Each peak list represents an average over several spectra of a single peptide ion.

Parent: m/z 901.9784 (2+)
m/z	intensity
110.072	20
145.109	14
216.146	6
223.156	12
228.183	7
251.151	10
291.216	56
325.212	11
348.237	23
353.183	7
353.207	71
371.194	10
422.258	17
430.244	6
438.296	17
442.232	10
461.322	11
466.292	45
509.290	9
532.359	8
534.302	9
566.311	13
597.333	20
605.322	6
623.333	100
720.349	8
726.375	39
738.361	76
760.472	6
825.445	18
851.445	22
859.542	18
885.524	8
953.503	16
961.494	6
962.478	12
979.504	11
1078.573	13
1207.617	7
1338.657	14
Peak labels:
110.072  imm(H)
145.109  intact tag
216.146  b1
223.156  internal HI-CO
251.151  internal HI
291.216  y1
325.212  a2
353.207  b2
422.258  y2
438.296  a3
466.292  b3
509.290  y3
566.311  y4
597.333  b4
605.322  y5-H2O
623.333  y5
720.349  y6-NH3
726.375  b5
825.445  b6
953.503  b7
961.494  y8-NH3
ID: [+144.1021]-AHIMEVQINGGSMK[+144.1021] [0.99]
Formula: C71[13C]6H131N21[15N]2O22S2 | Intensity explained: 65% | Backbone bonds with an ion: 12 of 13

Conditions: The sample under study is from Plasmodium falciparum. Precursors were fragmented using HCD.